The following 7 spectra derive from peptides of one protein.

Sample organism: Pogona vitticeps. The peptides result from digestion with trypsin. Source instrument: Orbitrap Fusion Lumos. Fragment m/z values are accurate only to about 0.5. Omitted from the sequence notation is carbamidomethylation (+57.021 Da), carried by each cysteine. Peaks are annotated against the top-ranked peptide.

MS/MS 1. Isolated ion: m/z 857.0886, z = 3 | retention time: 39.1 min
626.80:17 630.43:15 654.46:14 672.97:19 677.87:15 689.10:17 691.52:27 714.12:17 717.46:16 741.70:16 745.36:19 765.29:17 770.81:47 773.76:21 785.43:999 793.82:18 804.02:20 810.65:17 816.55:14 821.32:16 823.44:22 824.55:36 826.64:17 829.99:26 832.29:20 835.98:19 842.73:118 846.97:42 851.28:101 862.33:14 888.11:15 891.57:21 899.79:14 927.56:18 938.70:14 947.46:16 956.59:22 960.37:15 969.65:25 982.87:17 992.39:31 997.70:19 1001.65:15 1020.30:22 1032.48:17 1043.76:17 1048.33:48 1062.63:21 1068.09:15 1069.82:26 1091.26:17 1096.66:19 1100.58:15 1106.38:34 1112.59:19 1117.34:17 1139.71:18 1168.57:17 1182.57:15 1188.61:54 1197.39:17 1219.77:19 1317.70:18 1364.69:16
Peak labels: b12^2 at 691.52, y22^3 at 785.43, y23^3 at 823.44, precursor-H2O^3 at 851.28, y9 at 891.57, y18^2 at 969.65, y10 at 992.39, y19^2 at 1020.30, b20^2 at 1062.63, y12 at 1188.61
Likeliest peptide: TDTRGTYSTLREPVTSSSPSSPSR
ID confidence: firm, 99%

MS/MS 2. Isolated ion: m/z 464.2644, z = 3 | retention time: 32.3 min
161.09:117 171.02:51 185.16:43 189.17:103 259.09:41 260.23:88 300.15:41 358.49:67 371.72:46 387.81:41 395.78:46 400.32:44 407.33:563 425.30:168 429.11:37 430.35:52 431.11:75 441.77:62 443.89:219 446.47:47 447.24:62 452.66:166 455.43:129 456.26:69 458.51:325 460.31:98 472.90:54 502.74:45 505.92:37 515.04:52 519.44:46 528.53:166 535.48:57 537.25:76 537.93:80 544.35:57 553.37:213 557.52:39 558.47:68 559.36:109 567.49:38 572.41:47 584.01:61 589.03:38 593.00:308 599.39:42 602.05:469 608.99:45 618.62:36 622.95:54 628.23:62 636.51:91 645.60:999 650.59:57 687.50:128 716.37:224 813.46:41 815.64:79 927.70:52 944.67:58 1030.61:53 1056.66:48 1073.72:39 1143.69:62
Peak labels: a2 at 161.09, b2 at 189.17, y2 at 260.23, b3-H2O at 300.15, b4 at 447.24, precursor-H2O^3 at 458.51, y4 at 460.31, y8^2 at 472.90, y9-H2O^2 at 528.53, y5 at 559.36, y10-H2O^2 at 593.00, y10^2 at 602.05, b11^2 at 622.95, y11-H2O^2 at 636.51, y11^2 at 645.60, y6 at 687.50, y7 at 815.64, y8 at 944.67, y9-NH3 at 1056.66, y9 at 1073.72
Likeliest peptide: TSEEEKKVTVIK
ID confidence: firm, 99%

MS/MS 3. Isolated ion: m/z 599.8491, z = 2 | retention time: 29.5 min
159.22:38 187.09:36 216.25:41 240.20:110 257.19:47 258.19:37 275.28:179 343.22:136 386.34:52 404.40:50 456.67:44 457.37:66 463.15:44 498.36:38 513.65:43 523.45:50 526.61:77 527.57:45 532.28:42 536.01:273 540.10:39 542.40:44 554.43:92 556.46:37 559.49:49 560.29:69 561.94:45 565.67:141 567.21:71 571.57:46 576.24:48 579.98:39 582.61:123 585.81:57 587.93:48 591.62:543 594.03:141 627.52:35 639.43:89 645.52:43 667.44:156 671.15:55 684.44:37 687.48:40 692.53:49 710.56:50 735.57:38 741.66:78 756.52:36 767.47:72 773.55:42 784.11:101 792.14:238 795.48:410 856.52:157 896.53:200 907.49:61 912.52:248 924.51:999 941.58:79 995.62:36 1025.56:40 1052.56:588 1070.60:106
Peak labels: a2 at 159.22, b2 at 187.09, y2-H2O at 257.19, y2 at 275.28, b3 at 343.22, y3-H2O at 386.34, y3 at 404.40, y4 at 532.28, b5 at 554.43, y9^2 at 556.46, a6 at 639.43, y5 at 645.52, b6 at 667.44, a7 at 767.47, b7 at 795.48, y7 at 856.52, a8 at 896.53, b8-NH3 at 907.49, b8 at 924.51, y8-NH3 at 995.62, b9 at 1052.56
Likeliest peptide: SVRPNLQEKK
ID confidence: firm, 99%

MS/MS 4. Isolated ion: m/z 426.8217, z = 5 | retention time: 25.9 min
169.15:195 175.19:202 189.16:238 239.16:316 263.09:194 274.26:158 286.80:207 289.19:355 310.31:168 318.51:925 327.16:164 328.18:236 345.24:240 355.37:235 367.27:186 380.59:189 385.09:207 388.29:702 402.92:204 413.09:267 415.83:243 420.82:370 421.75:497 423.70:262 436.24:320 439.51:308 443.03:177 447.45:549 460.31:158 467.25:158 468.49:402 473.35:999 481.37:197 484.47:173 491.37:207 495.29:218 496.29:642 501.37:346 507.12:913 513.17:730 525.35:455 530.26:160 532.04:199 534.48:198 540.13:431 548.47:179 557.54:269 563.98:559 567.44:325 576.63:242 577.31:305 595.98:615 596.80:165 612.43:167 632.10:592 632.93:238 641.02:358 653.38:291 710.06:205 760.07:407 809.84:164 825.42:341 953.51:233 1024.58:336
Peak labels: y1 at 175.19, y2 at 289.19, b3-NH3 at 328.18, b3 at 345.24, y10^3 or y6^2 at 385.09, y3 at 388.29, b12^3 at 436.24, y12^3 at 473.35, b5-H2O at 495.29, b5-NH3 at 496.29, y13^3 at 507.12, y9^2 or b5 at 513.17, y4 at 525.35, y14^3 at 540.13, y15^3 at 563.98, y16^3 at 595.98, b6 at 612.43, y11^2 at 641.02, y5 at 653.38, y13^2 at 760.07, y7 at 825.42, y8 at 953.51, y9 at 1024.58
Likeliest peptide: KSEPAVTHQKAQGDQHVNR
ID confidence: firm, 99%

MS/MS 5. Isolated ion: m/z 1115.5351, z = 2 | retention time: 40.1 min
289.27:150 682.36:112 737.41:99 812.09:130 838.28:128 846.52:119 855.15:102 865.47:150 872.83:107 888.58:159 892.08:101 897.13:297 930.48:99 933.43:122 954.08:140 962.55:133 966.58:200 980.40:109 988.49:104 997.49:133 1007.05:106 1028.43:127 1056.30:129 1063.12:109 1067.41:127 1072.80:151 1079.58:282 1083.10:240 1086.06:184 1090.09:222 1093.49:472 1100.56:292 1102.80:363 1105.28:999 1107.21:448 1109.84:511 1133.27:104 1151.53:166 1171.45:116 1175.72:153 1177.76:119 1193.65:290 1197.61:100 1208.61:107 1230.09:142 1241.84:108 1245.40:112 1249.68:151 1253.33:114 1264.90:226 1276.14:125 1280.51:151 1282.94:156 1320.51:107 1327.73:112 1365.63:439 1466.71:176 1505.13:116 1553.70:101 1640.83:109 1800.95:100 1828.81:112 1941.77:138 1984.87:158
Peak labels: y3 at 289.27, b8 or y9 at 865.47, y10-H2O at 962.55, b9 at 966.58, b20^2 at 1007.05, b10 at 1079.58, y12 at 1151.53, b11 at 1193.65, b13 or y14 at 1365.63, b14 at 1466.71, b15 at 1553.70, b16 at 1640.83, b18 at 1828.81
Likeliest peptide: SFNSGSRETLNGDTSSSTLAAK
ID confidence: firm, 99%

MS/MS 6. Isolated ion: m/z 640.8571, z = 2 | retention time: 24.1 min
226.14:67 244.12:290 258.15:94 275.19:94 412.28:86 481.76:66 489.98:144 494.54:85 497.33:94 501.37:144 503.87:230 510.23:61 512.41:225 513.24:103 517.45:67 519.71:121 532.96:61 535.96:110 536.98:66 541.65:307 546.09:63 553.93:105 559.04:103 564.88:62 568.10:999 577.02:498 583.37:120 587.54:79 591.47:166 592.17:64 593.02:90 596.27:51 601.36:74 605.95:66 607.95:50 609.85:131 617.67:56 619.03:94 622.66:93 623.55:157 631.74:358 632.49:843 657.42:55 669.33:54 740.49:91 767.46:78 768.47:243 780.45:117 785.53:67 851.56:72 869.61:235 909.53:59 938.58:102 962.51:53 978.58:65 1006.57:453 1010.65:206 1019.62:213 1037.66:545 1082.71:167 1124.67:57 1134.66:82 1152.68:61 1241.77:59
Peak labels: y2-NH3 at 258.15, y2 at 275.19, y3 at 412.28, y9-H2O^2 at 489.98, b4 at 501.37, b9^2 at 503.87, y10-H2O^2 at 553.93, b10^2 at 568.10, precursor-H2O^2 at 631.74, b6 at 669.33, a7 at 740.49, b7 at 768.47, y7 at 780.45, b8-H2O at 851.56, b8 at 869.61, y8 at 909.53, b9 at 1006.57, y10 at 1124.67, b10 at 1134.66
Likeliest peptide: RKSEPAVTHQK
ID confidence: firm, 99%

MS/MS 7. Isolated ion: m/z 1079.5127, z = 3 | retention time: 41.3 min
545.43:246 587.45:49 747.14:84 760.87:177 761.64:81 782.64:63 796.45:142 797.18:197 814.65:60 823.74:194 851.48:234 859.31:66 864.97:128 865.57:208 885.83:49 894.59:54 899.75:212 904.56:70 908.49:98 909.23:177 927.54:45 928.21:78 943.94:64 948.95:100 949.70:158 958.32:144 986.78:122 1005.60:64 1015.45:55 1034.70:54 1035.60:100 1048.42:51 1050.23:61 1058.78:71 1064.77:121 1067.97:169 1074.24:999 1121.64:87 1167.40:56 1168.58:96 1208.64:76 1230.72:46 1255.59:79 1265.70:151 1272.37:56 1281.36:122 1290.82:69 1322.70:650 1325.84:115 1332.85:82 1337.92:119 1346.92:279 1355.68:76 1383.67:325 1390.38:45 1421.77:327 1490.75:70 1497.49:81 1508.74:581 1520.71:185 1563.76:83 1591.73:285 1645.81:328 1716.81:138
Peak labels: y4 at 545.43, b5 at 587.45, b13^2 at 760.87, b14^2 at 796.45, y16^2 at 823.74, b15^2 at 864.97, b8 at 904.56, b16^2 at 908.49, y18^2 at 927.54, b17-H2O^2 at 948.95, b17^2 at 958.32, b18^2 at 986.78, b9 at 1005.60, b20^2 at 1058.78, y10 at 1121.64, b10 at 1168.58, y11 at 1208.64, b24-H2O^2 at 1230.72, b11 at 1255.59, y12 at 1265.70, y13 at 1322.70, y25^2 at 1325.84, b26^2 at 1346.92, a12 at 1355.68, b12 at 1383.67, y26^2 at 1390.38, y14 at 1421.77, y15-H2O at 1490.75, y28^2 at 1497.49, y15 at 1508.74, b13 at 1520.71, a14 at 1563.76, b14 at 1591.73, y16 at 1645.81, y17 at 1716.81
Likeliest peptide: SRTIESTETYSQHAHSVGGSSSTSTIPICR
ID confidence: firm, 98%

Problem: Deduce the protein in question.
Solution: Sorbin and SH3 domain-containing protein 2 isoform X1 (SORBS2, A0ABM5GIG9).